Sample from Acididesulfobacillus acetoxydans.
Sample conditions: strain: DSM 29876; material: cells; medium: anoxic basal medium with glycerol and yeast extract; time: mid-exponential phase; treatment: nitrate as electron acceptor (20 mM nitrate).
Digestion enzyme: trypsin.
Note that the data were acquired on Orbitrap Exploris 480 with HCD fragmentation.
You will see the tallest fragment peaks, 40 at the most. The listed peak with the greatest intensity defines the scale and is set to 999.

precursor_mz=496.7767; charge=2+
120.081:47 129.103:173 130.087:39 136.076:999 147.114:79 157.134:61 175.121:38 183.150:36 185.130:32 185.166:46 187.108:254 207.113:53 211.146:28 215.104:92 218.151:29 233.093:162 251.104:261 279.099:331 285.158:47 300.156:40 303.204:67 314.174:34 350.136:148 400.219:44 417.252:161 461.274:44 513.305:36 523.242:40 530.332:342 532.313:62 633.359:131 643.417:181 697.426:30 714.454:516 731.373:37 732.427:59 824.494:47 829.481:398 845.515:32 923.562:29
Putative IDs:
- YDAIINGVK (prob. 99%)
PTMs: none | Calculated monoisotopic mass: 991.5338 Da | Mass error: +5.0 ppm | Bond coverage: 7 of 8 | Source protein: Cytochrome-c oxidase (DEACI_0711, A0A8S0WEF1) | Protein positions: 293-301 | Organism: Acididesulfobacillus acetoxydans | Observed mass: 991.539 Da | Stretches of unproven order: G7-V8
Explained peaks: 136.076 is imm(Y); 714.454 is y7; 829.481 is y8; 530.332 is y5; 279.099 is b2; 251.104 is a2; 643.417 is y6; 129.103 is y1-H2O; 417.252 is y4; 350.136 is b3; 147.114 is y1; 303.204 is y3; 157.134 is internal AI-CO; 285.158 is internal ING; 400.219 is y4-NH3; 300.156 is internal DAI; 130.087 is y1-NH3; 513.305 is y5-NH3; 185.130 is internal AI; 697.426 is y7-NH3
Probable co-eluting peptide: DVVLKKEDPLLVTADKAK/4 at m/z 496.30, with 215.104 is b2; 218.151 is y2; 314.174 is b3; 461.274 is y4; 532.313 is y5; 633.359 is y6; 732.427 is y7; 845.515 is y8